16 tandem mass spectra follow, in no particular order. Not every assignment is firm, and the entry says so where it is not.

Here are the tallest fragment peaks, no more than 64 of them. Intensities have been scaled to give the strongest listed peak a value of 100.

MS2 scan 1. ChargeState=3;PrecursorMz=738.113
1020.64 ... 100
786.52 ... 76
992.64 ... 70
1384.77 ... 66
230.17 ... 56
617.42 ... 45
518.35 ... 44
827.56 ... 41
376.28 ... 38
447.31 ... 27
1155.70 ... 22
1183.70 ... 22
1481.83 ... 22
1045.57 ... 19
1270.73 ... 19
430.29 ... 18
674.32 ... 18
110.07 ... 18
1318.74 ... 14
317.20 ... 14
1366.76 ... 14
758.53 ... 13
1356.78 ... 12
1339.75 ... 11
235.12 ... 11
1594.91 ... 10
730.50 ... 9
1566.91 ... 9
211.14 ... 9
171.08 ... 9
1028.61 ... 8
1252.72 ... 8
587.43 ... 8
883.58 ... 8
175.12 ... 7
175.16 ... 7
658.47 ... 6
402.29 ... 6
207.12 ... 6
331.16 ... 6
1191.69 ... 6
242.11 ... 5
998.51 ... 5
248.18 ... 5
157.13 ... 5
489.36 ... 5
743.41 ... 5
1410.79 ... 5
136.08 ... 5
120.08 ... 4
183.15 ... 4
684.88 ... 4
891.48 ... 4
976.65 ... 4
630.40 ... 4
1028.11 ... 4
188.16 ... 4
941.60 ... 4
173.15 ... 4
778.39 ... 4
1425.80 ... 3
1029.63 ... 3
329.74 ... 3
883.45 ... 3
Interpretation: [TMT6plex]-K[TMT6plex]AQPHYSNPLVAAK[TMT6plex] at M+1
Estimated confidence: 0.99
Fragment ions:
110.07  imm. H
136.08  imm. Y
183.15  internal-PL-CO
207.12  internal-PH-CO
211.14  internal-PL
230.17  cleaved tag
235.12  internal-PH
329.74  b2^2+
376.28  y1
430.29  y2-NH3
447.31  y2
518.35  y3
587.43  b1
617.42  y4
658.47  b2
730.50  y5
758.53  a3
786.52  b3
827.56  y6
883.58  b4
941.60  y7
992.64  a5
1020.64  b5
1155.70  a6
1183.70  b6
1191.69  y9
1252.72  b7-H2O
1270.73  b7
1356.78  a8
1366.76  b8-H2O
1384.77  b8
1425.80  y11
1481.83  b9
1566.91  a10
1594.91  b10

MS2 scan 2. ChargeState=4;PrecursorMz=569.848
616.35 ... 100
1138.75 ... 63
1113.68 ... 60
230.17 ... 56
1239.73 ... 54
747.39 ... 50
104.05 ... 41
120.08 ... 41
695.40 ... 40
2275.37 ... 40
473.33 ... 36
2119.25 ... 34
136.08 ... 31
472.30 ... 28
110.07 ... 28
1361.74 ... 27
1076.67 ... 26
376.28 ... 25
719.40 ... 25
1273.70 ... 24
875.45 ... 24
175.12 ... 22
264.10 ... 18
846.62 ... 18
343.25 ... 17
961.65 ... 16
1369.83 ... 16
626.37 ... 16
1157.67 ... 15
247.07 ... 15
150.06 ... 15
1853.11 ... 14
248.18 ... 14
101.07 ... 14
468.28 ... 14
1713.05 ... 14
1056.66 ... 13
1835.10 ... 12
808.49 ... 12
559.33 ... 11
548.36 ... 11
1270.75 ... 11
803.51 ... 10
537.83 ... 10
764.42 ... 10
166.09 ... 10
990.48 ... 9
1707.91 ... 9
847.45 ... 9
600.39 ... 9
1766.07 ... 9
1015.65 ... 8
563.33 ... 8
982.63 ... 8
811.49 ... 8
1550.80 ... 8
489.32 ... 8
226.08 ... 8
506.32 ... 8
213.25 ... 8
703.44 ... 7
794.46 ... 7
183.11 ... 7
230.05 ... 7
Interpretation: unknown

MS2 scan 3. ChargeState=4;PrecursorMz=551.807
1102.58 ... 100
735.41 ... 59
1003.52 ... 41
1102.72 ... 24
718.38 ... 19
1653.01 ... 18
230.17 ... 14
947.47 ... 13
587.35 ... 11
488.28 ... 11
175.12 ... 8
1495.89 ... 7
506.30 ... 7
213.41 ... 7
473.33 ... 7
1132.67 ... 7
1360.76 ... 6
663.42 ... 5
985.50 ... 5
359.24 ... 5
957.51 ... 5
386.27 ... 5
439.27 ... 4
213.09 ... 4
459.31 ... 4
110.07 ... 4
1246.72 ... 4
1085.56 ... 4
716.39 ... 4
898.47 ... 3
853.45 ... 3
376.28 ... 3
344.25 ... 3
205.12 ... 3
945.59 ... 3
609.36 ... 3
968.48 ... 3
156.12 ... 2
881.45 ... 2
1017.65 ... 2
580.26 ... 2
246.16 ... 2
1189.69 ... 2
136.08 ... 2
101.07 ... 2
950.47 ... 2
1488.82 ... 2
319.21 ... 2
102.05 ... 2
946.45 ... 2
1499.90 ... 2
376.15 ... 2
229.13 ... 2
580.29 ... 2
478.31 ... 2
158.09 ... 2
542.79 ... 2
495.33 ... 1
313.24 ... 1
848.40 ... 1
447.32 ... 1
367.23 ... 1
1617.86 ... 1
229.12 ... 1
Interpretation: TK[TMT6plex]SNK[TMT6plex]DGGNQEVEIAR
Estimated confidence: 0.90
Fragment ions:
101.07  imm. Q
102.05  imm. E
158.09  y1-NH3
175.12  y1
229.13  y2-NH3
230.17  cleaved tag
246.16  y2
359.24  y3
459.31  b2
488.28  y4
587.35  y5
716.39  y6
735.41  parent^3+
1017.65  b5
1132.67  b6
1189.69  b7
1246.72  b8
1360.76  b9
1488.82  b10
1617.86  b11

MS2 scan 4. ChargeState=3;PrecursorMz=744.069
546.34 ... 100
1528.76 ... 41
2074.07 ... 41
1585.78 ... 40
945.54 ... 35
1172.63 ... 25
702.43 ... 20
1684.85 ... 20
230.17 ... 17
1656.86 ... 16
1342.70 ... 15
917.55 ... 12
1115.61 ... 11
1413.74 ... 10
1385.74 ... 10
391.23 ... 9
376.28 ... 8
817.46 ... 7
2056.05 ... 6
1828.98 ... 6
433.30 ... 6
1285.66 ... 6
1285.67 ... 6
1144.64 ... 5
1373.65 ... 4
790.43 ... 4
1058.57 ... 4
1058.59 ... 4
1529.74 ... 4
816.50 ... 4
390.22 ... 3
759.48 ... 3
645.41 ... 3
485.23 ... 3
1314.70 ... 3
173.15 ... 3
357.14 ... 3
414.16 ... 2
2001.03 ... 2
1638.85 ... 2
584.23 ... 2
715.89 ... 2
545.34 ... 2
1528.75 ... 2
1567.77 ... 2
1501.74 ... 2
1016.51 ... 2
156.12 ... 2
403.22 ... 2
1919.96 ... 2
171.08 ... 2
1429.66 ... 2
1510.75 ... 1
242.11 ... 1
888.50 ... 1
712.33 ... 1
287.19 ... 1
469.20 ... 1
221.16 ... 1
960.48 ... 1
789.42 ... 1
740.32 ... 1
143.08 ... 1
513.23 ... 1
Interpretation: [TMT6plex]-GDK[TMT6plex]GEP[Oxidation]GGP[Oxidation]GADGVP[Oxidation]GK[TMT6plex]
Estimated confidence: 0.80
Fragment ions:
143.08  internal-P[Oxidation]G-CO
171.08  internal-P[Oxidation]G
230.17  cleaved tag
242.11  internal-P[Oxidation]GA
287.19  b1
357.14  internal-GEP[Oxidation]G
376.28  y1
414.16  internal-P[Oxidation]GADG
433.30  y2
469.20  internal-P[Oxidation]GGP[Oxidation]GA
513.23  internal-P[Oxidation]GADGV
546.34  y3
645.41  y4
702.43  y5
759.48  b3
816.50  b4
817.46  y6
888.50  y7
917.55  a5
945.54  b5
1058.57  y9
1058.59  b6
1115.61  b7
1144.64  a8
1172.63  b8
1285.66  y12
1285.67  b9
1314.70  a10
1342.70  b10
1385.74  a11
1413.74  b11
1510.75  b12-H2O
1528.76  b12
1567.77  b13-H2O
1585.78  b13
1656.86  a14
1684.85  b14
1828.98  y15

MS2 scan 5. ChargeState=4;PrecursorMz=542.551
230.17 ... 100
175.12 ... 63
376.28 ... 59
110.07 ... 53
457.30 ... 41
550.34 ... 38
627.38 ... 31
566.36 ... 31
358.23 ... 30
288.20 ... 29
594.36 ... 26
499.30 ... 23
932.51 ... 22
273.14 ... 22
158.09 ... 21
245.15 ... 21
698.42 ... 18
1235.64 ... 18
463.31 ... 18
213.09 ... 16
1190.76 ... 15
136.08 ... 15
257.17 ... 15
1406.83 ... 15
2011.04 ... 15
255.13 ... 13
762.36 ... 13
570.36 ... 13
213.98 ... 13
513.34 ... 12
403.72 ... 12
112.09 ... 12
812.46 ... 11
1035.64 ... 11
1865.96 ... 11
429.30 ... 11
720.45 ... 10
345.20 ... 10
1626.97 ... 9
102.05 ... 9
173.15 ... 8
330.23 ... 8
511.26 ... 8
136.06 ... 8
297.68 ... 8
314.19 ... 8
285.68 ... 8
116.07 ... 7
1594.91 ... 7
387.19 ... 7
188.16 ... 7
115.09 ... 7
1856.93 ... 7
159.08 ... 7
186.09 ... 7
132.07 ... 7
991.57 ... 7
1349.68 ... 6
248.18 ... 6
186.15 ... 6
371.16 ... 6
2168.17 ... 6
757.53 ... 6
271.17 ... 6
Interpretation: [TMT6plex]-DMTGK[TMT6plex]EDVYRGPAIR at M+1
Estimated confidence: 0.80
Fragment ions:
102.05  imm. E
112.09  imm. R-NH3
136.08  imm. Y
158.09  y1-NH3
175.12  y1
230.17  cleaved tag
271.17  y2-NH3
288.20  y2
345.20  b1
991.57  b5
1235.64  b7

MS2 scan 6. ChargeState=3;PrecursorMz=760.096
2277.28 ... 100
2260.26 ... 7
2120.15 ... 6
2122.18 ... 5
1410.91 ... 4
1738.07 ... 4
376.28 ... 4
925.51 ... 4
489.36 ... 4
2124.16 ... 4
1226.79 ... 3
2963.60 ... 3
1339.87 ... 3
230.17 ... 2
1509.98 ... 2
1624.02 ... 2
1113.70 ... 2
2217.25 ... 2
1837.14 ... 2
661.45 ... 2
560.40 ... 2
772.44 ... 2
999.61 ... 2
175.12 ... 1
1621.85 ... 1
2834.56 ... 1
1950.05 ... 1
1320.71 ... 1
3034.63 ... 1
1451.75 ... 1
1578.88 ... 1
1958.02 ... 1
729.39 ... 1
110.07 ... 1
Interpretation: [TMT6plex]-VELEAALQQAK[TMT6plex]EELAR with a sodium ion in place of a proton (+21.982 Da); the site is not settled
Estimated confidence: 0.40
Not ruled out: [TMT6plex]-EQM[Oxidation]SAK[TMT6plex]RYYSALK[TMT6plex] (0.10)
More than one sequence is compatible with the scan.
Fragment ions (first sequence):
175.12  y1
230.17  cleaved tag
1578.88  y12
1950.05  y15

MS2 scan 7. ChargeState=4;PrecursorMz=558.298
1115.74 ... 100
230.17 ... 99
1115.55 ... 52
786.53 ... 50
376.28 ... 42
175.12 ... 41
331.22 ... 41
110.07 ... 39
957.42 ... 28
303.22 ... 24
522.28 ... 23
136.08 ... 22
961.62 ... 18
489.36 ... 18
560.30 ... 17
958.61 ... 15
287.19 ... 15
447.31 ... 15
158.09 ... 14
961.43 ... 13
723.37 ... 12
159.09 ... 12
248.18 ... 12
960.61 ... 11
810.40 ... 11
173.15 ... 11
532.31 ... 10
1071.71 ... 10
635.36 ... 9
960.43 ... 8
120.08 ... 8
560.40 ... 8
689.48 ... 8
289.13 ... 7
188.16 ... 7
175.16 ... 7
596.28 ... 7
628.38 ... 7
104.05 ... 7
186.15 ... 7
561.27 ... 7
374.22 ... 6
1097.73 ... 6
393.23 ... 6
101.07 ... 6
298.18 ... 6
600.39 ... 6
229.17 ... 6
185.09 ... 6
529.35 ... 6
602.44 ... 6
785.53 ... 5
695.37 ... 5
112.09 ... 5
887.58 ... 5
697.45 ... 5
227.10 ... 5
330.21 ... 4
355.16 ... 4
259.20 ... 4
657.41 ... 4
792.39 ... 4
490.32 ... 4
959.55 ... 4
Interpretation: [TMT6plex]-YEIQNAPEQAC[Carbamidomethyl]HLAK[TMT6plex]
Estimated confidence: 0.90
Fragment ions:
101.07  imm. Q
110.07  imm. H
136.08  imm. Y
230.17  cleaved tag
376.28  y1
393.23  b1
447.31  y2
522.28  b2
560.40  y3
635.36  b3
697.45  y4

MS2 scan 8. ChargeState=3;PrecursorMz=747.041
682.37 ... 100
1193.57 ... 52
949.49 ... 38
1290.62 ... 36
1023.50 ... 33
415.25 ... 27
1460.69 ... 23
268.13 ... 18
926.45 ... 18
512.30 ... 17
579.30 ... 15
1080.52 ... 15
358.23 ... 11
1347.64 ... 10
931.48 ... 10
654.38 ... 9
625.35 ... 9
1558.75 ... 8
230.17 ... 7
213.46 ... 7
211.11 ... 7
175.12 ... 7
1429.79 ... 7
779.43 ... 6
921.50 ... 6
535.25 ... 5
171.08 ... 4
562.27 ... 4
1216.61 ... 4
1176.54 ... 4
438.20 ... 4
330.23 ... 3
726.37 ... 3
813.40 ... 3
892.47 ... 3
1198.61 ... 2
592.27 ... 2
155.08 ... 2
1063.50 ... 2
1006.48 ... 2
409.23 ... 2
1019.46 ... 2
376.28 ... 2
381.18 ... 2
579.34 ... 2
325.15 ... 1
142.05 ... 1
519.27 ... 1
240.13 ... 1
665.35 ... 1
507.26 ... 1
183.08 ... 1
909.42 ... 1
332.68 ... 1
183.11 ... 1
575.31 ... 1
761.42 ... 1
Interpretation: [TMT6plex]-QGPP[Oxidation]GPP[Oxidation]GPP[Oxidation]GPP[Oxidation]SFP[Oxidation]GPHR
Estimated confidence: 0.75
Fragment ions:
155.08  internal-GP
171.08  internal-P[Oxidation]G
175.12  y1
183.11  internal-PP[Oxidation]-CO
211.11  internal-PP[Oxidation]
230.17  cleaved tag
268.13  internal-GPP[Oxidation]
325.15  internal-GPP[Oxidation]G
330.23  a1
358.23  b1
381.18  internal-P[Oxidation]GPP[Oxidation]
409.23  y3
415.25  b2
438.20  internal-P[Oxidation]GPP[Oxidation]G
512.30  b3
535.25  internal-PP[Oxidation]GPP[Oxidation]G
562.27  y5-NH3
579.30  y5
625.35  b4
654.38  a5
665.35  b5-NH3
682.37  b5
726.37  y6
761.42  b6-H2O
779.43  b6
813.40  y7
892.47  b7
909.42  y8-NH3
921.50  a8
926.45  y8
931.48  b8-H2O
949.49  b8
1006.48  y9-NH3
1023.50  y9
1063.50  y10-NH3
1080.52  y10
1176.54  y11-NH3
1193.57  y11
1198.61  b11-H2O
1216.61  b11
1290.62  y12
1347.64  y13
1460.69  y14

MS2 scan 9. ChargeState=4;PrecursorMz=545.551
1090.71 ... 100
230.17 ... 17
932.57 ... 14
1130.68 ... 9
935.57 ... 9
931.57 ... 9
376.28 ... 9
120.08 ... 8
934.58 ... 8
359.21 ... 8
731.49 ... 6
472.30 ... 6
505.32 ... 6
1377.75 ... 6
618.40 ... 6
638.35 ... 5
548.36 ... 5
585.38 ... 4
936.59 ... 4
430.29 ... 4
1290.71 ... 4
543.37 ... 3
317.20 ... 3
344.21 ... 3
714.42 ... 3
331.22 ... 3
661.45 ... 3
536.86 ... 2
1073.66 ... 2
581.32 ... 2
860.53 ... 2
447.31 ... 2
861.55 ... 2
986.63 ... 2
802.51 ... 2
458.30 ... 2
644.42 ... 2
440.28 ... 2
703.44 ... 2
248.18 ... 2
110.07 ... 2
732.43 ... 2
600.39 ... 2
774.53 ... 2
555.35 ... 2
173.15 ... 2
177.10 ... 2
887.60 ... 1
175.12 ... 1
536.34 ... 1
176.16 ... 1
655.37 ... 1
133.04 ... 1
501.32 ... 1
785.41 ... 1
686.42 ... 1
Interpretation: [TMT6plex]-GGPRGFSC[Carbamidomethyl]GSAIVGGGK[TMT6plex]R at M+1
Estimated confidence: 0.90
Fragment ions:
120.08  imm. F
133.04  imm. C(cam)
175.12  y1
230.17  cleaved tag
344.21  b2
458.30  y7^2+
686.42  y5-NH3
703.44  y5
802.51  y6
986.63  y8
1073.66  y9
1130.68  y10
1290.71  y11
1377.75  y12

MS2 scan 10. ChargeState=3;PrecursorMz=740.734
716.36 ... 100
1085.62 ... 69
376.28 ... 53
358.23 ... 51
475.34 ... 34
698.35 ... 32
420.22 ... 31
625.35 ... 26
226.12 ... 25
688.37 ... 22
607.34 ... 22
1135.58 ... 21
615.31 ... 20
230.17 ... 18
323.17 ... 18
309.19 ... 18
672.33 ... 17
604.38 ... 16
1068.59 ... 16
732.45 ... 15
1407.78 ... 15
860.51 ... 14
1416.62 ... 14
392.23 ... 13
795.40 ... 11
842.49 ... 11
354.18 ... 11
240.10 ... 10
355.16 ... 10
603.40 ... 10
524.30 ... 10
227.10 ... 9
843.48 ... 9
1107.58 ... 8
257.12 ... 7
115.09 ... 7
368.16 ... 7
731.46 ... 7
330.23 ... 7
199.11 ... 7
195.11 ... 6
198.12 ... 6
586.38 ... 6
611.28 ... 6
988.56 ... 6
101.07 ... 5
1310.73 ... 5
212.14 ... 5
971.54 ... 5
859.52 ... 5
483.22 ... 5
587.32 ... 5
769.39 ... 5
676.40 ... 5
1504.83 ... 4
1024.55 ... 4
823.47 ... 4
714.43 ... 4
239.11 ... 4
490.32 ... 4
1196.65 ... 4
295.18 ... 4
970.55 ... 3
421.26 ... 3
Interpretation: [TMT6plex]-QPC[Carbamidomethyl]TPPPQPQQQ[Deamidated]QVK[TMT6plex]
Estimated confidence: 0.55
Not ruled out: [TMT6plex]-QPC[Carbamidomethyl]TPPPQPQQQQ[Deamidated]VK[TMT6plex] (0.25); [TMT6plex]-QPC[Carbamidomethyl]TPPPQPQQ[Deamidated]QQVK[TMT6plex] (0.15)
The peaks do not settle the modification site.
Fragment ions (first sequence):
101.07  imm. Q
195.11  internal-PP
198.12  internal-PQ-CO
199.11  internal-TP
226.12  internal-PQ
230.17  cleaved tag
257.12  internal-QQ
323.17  internal-PPQ
330.23  a1
354.18  internal-QPQ
358.23  b1
376.28  y1
420.22  internal-PPPQ
475.34  y2
483.22  internal-PQQQ[Deamidated]
586.38  y3-NH3
587.32  a3
603.40  y3
607.34  y8^2+
611.28  internal-PQQQ[Deamidated]Q
615.31  b3
688.37  a4
698.35  b4-H2O
714.43  y4-H2O
716.36  b4
732.45  y4
795.40  b5-H2O
843.48  y5-NH3
860.51  y5
971.54  y6-NH3
988.56  y6
1068.59  y7-NH3
1085.62  y7
1107.58  a8
1135.58  b8
1196.65  y8-NH3
1310.73  y9
1407.78  y10
1504.83  y11

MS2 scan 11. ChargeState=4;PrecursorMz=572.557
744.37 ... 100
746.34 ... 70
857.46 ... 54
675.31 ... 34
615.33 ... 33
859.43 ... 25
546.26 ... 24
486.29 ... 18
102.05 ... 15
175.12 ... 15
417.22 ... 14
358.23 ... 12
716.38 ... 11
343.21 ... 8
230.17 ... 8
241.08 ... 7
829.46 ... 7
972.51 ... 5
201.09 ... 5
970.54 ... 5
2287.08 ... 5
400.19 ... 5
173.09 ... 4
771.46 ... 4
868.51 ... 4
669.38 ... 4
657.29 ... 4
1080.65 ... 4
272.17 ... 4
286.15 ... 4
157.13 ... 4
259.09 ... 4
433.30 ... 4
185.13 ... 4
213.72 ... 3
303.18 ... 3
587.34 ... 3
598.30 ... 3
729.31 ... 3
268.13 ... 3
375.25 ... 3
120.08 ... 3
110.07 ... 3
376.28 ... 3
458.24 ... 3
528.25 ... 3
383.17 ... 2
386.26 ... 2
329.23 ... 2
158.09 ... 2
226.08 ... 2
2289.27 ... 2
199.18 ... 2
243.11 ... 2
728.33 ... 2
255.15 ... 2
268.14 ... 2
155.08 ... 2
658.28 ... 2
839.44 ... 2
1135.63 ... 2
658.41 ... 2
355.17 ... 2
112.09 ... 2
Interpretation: [TMT6plex]-VGP[Oxidation]P[Oxidation]GPSGNAGPP[Oxidation]GPP[Oxidation]GPAGK[TMT6plex]
Estimated confidence: 0.35
Fragment ions:
230.17  cleaved tag
376.28  y1
386.26  b2
433.30  y2
658.41  y5
669.38  b5
771.46  y6
868.51  y7
1135.63  y10

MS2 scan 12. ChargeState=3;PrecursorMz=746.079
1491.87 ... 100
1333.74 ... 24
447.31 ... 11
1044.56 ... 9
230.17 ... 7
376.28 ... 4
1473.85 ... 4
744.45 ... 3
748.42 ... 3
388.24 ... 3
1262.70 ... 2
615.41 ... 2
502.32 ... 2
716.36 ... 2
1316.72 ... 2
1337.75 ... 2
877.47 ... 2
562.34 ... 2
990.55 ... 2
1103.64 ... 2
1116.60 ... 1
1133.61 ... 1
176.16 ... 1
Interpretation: [TMT6plex]-QPC[Carbamidomethyl]TPPPQLQQQQVK[TMT6plex] at M+1
Estimated confidence: 0.20
Not ruled out: [TMT6plex]-GEQRQSAFTELPRMK[TMT6plex] (0.10); [TMT6plex]-QPC[Carbamidomethyl]TPPPQLQQQ[Deamidated]QVK[TMT6plex] (0.05); [TMT6plex]-QPC[Carbamidomethyl]TPPPQLQ[Deamidated]QQQVK[TMT6plex] (0.05)
Fragment ions (first sequence):
230.17  cleaved tag
376.28  y1
716.36  b4

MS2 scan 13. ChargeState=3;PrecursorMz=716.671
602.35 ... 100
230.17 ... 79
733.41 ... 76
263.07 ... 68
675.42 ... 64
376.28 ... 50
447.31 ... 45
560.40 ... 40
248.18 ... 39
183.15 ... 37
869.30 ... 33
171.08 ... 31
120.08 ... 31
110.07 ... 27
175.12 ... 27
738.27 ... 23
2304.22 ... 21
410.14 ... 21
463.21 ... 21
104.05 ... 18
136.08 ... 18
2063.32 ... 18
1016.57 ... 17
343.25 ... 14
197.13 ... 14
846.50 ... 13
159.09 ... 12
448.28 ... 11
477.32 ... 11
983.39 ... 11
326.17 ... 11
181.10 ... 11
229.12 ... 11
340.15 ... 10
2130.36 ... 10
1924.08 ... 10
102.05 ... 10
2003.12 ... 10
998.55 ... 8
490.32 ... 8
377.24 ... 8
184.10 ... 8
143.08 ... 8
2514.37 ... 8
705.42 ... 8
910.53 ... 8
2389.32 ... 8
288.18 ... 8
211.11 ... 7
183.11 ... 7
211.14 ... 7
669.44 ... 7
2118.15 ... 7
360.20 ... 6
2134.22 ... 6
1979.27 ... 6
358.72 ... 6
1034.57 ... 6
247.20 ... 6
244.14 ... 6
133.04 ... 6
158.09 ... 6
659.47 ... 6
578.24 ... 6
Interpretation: [TMT6plex]-IFGGELTSMIMC[Carbamidomethyl]DQC[Carbamidomethyl]R at M+1
Estimated confidence: 0.99
Fragment ions:
102.05  imm. E
104.05  imm. M
120.08  imm. F
133.04  imm. C(cam)
158.09  y1-NH3
175.12  y1
230.17  cleaved tag
343.25  b1
463.21  y3
490.32  b2
578.24  y4
705.42  a5
733.41  b5
738.27  y5
846.50  b6
869.30  y6
1016.57  b8-H2O
1034.57  b8

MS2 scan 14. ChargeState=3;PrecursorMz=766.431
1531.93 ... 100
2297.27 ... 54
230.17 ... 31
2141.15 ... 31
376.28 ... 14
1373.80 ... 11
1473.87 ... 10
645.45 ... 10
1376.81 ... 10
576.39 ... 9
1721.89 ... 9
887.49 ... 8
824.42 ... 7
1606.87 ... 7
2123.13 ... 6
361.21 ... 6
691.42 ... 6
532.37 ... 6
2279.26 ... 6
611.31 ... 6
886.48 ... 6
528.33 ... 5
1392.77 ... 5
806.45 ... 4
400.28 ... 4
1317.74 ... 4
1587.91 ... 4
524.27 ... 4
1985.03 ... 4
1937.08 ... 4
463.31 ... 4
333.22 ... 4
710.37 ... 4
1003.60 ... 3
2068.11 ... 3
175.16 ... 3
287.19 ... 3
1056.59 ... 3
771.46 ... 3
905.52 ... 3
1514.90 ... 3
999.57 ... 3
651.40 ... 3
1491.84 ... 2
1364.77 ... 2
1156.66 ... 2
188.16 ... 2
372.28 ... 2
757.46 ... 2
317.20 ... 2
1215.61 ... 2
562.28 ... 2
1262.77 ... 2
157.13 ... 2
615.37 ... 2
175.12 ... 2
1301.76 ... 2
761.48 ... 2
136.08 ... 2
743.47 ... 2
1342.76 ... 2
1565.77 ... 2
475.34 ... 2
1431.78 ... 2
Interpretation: [TMT6plex]-MYSVNPNK[TMT6plex]VDDLSK[TMT6plex]
Estimated confidence: 0.99
Fragment ions:
136.08  imm. Y
230.17  cleaved tag
333.22  a1
361.21  b1
376.28  y1
463.31  y2
524.27  b2
576.39  y3
611.31  b3
691.42  y4
710.37  b4
806.45  y5
824.42  b5
905.52  y6
1262.77  y7
1364.77  a8
1376.81  y8
1392.77  b8
1473.87  y9
1491.84  b9
1587.91  y10
1606.87  b10
1721.89  b11
1937.08  y13
2297.27  parent

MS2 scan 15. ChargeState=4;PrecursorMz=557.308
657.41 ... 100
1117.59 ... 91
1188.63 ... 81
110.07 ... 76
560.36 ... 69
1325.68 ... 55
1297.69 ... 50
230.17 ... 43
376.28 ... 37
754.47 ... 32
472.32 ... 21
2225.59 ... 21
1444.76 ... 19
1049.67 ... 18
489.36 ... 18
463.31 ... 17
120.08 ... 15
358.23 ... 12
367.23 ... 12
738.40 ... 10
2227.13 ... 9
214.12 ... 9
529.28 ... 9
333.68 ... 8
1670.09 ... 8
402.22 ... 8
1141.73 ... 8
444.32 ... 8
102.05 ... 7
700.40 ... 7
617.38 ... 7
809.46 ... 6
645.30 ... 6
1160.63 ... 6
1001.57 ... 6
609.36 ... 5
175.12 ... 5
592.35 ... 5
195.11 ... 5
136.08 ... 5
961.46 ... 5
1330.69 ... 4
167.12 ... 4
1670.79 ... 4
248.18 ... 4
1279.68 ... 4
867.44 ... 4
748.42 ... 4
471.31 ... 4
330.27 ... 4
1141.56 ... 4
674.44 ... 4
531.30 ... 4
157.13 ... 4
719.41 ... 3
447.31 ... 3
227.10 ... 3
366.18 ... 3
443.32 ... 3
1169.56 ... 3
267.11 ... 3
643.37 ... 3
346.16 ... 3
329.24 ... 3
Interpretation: [TMT6plex]-GN[Deamidated]QDK[TMT6plex]DAHFPPPSK[TMT6plex]
Estimated confidence: 0.95
Fragment ions:
110.07  imm. H
120.08  imm. F
167.12  internal-PP-CO
195.11  internal-PP
230.17  cleaved tag
376.28  y1
402.22  b2
463.31  y2
560.36  y3
645.30  b4
657.41  y4
754.47  y5
1117.59  b6
1160.63  a7
1188.63  b7
1297.69  a8
1325.68  b8

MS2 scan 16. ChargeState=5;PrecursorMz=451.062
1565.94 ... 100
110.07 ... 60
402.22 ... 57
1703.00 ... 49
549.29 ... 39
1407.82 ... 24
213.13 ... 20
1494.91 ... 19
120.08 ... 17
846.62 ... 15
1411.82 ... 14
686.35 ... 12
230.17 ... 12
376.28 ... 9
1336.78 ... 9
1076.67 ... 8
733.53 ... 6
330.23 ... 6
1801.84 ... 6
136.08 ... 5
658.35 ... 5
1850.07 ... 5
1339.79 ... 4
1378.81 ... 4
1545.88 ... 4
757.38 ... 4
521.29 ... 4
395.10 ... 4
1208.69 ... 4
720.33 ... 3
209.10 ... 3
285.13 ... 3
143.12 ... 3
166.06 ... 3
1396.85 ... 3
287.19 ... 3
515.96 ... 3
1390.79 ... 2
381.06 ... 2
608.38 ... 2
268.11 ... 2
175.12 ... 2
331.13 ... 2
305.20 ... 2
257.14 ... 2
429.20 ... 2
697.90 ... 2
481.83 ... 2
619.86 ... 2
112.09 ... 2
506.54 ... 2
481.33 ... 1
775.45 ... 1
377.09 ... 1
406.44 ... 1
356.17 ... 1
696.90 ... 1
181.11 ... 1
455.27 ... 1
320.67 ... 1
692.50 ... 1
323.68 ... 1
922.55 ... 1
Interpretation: [TMT6plex]-GN[Deamidated]FHAVYRDDLK[TMT6plex]K[TMT6plex]
Estimated confidence: 0.99
Fragment ions:
110.07  imm. H
112.09  imm. R-NH3
120.08  imm. F
136.08  imm. Y
181.11  internal-HA-CO
209.10  internal-HA
230.17  cleaved tag
257.14  internal-FH-CO
285.13  internal-FH
287.19  b1
356.17  internal-FHA
376.28  y1
402.22  b2
481.33  y4^2+
521.29  a3
549.29  b3
608.38  y6-NH3^2+
658.35  a4
686.35  b4
733.53  y2
757.38  b5
846.62  y3
1076.67  y5
1378.81  y7-NH3
1494.91  y8
1565.94  y9
1703.00  y10
1850.07  y11

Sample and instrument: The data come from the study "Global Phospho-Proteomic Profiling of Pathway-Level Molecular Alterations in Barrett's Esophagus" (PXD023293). This one is from Homo sapiens. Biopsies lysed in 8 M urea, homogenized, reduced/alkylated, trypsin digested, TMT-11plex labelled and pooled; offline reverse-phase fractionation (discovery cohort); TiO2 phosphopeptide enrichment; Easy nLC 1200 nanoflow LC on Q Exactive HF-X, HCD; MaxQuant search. Proteins were cut into peptides with trypsin. The measurements were made on Q Exactive HF-X. These are deconvoluted peaks, so an ion of higher charge, the precursor included, can appear at its 1+ m/z.